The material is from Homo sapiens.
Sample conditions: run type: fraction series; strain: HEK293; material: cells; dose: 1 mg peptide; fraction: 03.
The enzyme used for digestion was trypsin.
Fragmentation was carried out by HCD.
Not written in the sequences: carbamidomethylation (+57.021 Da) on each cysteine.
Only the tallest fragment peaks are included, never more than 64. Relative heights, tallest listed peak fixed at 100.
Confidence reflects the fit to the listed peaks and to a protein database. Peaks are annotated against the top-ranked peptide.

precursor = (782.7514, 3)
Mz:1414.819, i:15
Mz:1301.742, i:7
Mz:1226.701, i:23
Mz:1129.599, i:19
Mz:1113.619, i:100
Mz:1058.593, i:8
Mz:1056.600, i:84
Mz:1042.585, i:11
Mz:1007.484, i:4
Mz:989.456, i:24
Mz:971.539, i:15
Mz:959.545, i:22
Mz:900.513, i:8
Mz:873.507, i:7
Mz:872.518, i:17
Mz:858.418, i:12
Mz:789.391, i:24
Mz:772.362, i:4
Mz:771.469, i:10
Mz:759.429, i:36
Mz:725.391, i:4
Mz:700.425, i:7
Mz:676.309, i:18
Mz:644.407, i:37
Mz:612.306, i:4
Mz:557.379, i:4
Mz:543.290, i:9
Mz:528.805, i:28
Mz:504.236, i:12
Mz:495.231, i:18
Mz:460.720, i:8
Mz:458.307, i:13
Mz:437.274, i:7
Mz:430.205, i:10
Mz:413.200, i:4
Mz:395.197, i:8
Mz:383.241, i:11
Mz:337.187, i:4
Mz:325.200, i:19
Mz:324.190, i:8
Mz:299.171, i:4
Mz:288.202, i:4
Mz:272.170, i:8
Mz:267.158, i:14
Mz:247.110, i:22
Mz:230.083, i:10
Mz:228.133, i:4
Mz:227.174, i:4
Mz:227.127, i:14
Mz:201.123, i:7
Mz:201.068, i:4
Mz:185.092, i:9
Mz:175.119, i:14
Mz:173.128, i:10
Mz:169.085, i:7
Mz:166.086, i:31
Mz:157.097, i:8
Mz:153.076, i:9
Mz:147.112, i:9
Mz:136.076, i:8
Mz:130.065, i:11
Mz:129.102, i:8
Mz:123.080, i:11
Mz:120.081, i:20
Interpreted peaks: y1 (175.119) | y2 (288.202) | y4 (458.307) | y5 (557.379) | y6 (644.407) | y7 (759.429) | y8 (872.518) | y9 (959.545) | y10 (1056.600) | y10^2+ (528.805) | y11 (1113.619) | y12 (1226.701) | b2 (247.110) | b6 (676.309) | b7 (789.391) | b7-CH4SO (725.391) | b7-NH3 (772.362) | b9-H2O (989.456) | internal PS-CO (157.097) | internal SL-CO (173.128) | internal PS (185.092) | internal SL (201.123) | internal LL (227.174) | internal NL (228.133) | internal ANL (299.171) | internal PSID (413.200) | internal PFAN (430.205) | internal PFANL (543.290) | imm F (120.081)
Putative peptide: VM[+15.9949]PFANLMSLLGPSIDSVAVLR - almost certain
Modified residues: oxidation on M2
Formula: C105H176N26O30S2
Bond coverage: 14 of 21
Protein match: DNA-directed RNA polymerase III subunit RPC5 (POLR3E, Q9NVU0)
Precursor neutral mass: 2345.232 Da
Order not fixed by the main ion series: V1-M2, P3-N6, M8-L10, A19-V20